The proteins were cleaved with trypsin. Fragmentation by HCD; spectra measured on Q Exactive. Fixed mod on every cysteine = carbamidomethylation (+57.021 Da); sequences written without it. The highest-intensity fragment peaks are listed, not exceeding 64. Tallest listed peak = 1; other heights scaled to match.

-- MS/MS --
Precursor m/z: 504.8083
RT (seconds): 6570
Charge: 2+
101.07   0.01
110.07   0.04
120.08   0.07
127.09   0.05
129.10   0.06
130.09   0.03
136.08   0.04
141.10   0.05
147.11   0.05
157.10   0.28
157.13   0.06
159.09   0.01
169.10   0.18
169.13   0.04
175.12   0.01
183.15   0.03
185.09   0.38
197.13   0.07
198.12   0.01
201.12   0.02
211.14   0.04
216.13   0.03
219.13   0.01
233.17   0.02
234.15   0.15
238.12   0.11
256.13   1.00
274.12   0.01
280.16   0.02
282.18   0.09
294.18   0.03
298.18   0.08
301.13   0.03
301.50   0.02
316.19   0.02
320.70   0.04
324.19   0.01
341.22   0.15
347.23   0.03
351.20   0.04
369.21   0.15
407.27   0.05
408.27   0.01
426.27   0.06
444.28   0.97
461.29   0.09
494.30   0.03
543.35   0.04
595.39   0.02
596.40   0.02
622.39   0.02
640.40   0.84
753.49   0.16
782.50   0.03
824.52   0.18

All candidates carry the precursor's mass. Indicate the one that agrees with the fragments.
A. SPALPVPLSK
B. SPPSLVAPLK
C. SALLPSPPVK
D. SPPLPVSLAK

Chosen: A (SPALPVPLSK). Match counts for b and y ions: 13 for A, 4 for B, 2 for C and 4 for D.

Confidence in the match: 0.99
Matched peaks: y1-H2O 129.10 | y1-NH3 130.09 | internal-PA-CO 141.10 | y1 147.11 | a2 157.10 | internal-PA 169.10 | internal-PV-CO 169.13 | internal-LP-CO 183.15 | b2 185.09 | internal-PV 197.13 | internal-LS 201.12 | internal-LP 211.14 | y2-H2O 216.13 | y2 234.15 | b3-H2O 238.12 | b3 256.13 | internal-PLS-H2O 280.16 | internal-PAL 282.18 | internal-PVP 294.18 | internal-PLS 298.18 | y6^2 320.70 | a4 341.22 | y3 347.23 | b4-H2O 351.20 | b4 369.21 | internal-LPVP 407.27 | y4-H2O 426.27 | y4 444.28 | y9^2 461.29 | internal-PVPLS 494.30 | y5 543.35 | y6-H2O 622.39 | y6 640.40 | y7 753.49 | y8 824.52